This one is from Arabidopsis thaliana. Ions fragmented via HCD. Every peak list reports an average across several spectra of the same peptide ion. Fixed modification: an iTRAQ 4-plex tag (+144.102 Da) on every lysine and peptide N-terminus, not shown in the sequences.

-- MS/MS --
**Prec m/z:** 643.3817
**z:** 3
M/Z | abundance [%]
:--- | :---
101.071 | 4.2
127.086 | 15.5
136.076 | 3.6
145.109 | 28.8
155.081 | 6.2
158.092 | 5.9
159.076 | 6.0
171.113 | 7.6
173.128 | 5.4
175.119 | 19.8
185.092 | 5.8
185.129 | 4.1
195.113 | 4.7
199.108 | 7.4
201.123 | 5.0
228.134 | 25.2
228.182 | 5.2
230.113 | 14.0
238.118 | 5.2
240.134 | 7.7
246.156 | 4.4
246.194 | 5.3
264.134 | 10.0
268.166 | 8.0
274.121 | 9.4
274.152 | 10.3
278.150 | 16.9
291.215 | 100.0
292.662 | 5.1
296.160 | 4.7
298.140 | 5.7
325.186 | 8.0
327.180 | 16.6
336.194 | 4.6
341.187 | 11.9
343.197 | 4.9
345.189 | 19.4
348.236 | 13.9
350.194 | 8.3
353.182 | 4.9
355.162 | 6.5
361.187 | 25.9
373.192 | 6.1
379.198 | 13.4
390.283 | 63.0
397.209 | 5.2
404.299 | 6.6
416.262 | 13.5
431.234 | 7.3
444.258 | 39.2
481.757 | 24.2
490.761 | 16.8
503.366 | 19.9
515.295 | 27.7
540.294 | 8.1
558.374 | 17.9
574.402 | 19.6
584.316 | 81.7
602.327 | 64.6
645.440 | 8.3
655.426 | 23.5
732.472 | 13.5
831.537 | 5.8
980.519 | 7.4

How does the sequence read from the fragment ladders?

Neutral precursor mass: 1927.123 Da, from m/z 643.3817 at charge 3+.

Beginning at water plus a proton (19.018), read the y ions from the C-terminus:
y1 291.215: +272.197 = K(+144.10)
y2 390.283: +99.068 = V
y3 503.366: +113.083 = L/I
y4 574.402: +71.036 = A
y5 645.440: +71.038 = A
y6 732.472: +87.032 = S
y7 831.537: +99.065 = V
MH+ - last y ion: 1096.59 = a stretch of undetermined residues

Stepping through the b ions from the N-terminus, beginning from a proton (1.007):
b1 274.152: +273.145 = E with the terminal +144.10
b2 345.189: +71.037 = A
b3 444.258: +99.069 = V
b4 515.295: +71.037 = A
b5 602.327: +87.032 = S

Given the precursor mass, the b ion at 602.327 and the y ion at 831.537 break bonds that are 495.27 apart: a stretch of undetermined residues

Together the steps give EAVAS[gap 495.27]VSAALVK, with each open stretch written as its mass. Leu and Ile weigh the same, so both are written L.

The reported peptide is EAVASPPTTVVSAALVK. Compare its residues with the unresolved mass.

The gap of 495.27 is PPTTV, calculated 495.269.
Peptide mass: 1927.123 Da (calculated).

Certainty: high, 99%
Fragment ions: 291.22 (y1) | 584.32 (b5-H2O) | 602.33 (b5) | 390.28 (y2) | 444.26 (b3) | 145.11 (whole tag) | 515.30 (b4) | 503.37 (y3) | 574.40 (y4) | 345.19 (b2) | 278.15 (int(PPT-H2O)) | 327.18 (b2-H2O) | 230.11 (int(SAA)) | 732.47 (y6) | 274.15 (b1) | 645.44 (y5) | 171.11 (int(AV)) | 980.52 (b9-H2O) | 199.11 (int(PT)) | 159.08 (int(AS)) | 831.54 (y7) | 185.09 (int(SP)) | 173.13 (int(TV-CO)) | 397.21 (int(PPTT)) | 201.12 (int(TV)) | 343.20 (int(SAAL)) | 353.18 (int(ASPP)) | 195.11 (int(PP)) | 296.16 (int(PPT)) | 246.16 (a1) | 185.13 (int(AL))